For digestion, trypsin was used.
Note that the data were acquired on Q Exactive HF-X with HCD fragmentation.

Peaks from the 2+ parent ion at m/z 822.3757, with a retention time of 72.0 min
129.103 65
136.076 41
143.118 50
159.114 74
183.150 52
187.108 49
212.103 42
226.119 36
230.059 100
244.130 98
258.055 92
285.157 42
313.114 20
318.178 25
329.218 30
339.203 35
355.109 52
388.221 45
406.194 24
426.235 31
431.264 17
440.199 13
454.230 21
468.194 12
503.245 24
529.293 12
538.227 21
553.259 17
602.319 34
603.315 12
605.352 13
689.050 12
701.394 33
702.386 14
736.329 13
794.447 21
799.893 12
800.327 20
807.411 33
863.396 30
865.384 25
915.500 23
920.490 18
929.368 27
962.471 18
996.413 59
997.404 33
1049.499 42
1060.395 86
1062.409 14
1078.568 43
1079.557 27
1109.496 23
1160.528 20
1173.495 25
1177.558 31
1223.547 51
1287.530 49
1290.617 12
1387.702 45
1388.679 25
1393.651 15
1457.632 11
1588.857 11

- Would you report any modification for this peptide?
  Affirmative: oxidation on M12.

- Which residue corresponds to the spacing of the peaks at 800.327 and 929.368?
  Gap of 129.041 observed, consistent with residue mass 129.043 for glutamate (E).

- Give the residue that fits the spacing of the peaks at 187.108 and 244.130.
  With a residue mass of 57.021, glycine (G) matches the gap of 57.022.

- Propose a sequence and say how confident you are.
  SVGINIMEFDEM(ox)SR
Confidence: 0.99

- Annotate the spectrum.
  {"159.11": "a2", "187.11": "b2", "226.12": "b3-H2O", "244.13": "b3", "285.16": "internal-GIN", "339.20": "b4-H2O", "454.23": "b5-NH3", "538.23": "y4", "736.33": "y6-CH4SO", "800.33": "y6", "929.37": "y7", "996.41": "y8-CH4SO", "1109.50": "y9-CH4SO", "1173.50": "y9", "1287.53": "y10", "1393.65": "y12-CH4SO", "1457.63": "y12"}

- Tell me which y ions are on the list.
  y4, y6, y7, y9, y10 and y12.

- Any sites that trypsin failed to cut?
  No missed cleavages.